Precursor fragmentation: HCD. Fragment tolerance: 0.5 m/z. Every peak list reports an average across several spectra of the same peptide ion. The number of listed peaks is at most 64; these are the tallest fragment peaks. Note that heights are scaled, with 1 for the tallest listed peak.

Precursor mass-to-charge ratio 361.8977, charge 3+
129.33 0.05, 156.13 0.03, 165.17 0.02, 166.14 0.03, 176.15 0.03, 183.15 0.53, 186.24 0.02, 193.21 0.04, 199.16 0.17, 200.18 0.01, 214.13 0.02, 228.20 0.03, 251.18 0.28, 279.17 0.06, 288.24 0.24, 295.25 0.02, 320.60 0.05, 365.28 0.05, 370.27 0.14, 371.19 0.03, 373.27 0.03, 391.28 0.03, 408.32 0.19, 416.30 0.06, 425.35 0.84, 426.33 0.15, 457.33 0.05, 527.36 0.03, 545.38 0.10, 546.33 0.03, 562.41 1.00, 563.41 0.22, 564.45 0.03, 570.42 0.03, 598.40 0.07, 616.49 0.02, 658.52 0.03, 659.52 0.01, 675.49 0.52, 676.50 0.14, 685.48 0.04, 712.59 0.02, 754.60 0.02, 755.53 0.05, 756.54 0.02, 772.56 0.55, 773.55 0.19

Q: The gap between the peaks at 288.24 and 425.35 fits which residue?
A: The two peaks differ by 137.11; this matches histidine (H), residue mass 137.06.

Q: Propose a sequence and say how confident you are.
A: VVLPLHHLR (almost certain)

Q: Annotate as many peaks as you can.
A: y2 288.24, y3 425.35, y4 562.41, y5 675.49, y6 772.56, b2 199.16, b6 659.52, y3-NH3 408.32, y4-NH3 545.38, y6-NH3 755.53, y3 M+1 426.33, y4-NH3 M+1 546.33, y4 M+1 563.41, y5 M+1 676.50, y6-NH3 M+1 756.54, y6 M+1 773.55

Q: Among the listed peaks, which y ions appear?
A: y2, y3, y4, y5 and y6.

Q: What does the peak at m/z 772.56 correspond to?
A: m/z 772.56 represents y6, namely the last 6 residues (PLHHLR), charge 1+.

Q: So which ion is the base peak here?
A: Ion y4 is the peak at m/z 562.41: the last 4 residues (HHLR), charge 1+.

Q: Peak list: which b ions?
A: b2 and b6.